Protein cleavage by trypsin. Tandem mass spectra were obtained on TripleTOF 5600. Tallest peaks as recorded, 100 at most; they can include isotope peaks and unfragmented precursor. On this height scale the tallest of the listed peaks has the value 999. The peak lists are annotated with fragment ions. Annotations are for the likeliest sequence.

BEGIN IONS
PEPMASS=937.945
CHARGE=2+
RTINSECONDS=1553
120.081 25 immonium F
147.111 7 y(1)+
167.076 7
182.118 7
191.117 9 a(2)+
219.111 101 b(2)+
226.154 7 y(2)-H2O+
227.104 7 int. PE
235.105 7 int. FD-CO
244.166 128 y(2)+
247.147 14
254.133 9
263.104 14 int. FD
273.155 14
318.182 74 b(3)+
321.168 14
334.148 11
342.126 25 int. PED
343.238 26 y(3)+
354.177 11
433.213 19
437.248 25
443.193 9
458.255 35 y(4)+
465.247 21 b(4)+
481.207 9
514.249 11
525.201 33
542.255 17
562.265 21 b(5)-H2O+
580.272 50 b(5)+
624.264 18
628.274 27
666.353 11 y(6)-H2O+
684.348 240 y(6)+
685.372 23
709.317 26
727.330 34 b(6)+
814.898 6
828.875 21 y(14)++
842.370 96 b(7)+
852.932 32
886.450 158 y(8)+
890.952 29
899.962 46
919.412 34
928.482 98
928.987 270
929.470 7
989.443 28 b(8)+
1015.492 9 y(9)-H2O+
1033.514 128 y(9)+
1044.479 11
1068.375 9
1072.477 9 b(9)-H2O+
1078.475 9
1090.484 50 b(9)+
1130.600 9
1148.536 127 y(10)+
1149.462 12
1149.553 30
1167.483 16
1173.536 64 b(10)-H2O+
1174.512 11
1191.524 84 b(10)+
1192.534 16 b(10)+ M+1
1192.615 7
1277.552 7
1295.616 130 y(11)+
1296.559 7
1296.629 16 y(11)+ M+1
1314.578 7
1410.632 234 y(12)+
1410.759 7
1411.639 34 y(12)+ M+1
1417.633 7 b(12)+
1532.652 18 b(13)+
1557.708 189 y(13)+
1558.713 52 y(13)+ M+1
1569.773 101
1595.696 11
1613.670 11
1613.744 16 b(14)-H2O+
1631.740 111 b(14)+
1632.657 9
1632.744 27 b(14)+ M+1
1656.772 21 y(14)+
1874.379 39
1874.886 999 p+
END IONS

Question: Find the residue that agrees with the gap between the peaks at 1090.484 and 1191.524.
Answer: Gap 101.040: threonine (T), residue mass 101.048.

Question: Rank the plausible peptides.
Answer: FAVFDFDFTTPEDVPK
Assignment confidence: 0.99

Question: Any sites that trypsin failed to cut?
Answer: Missed sites: 0.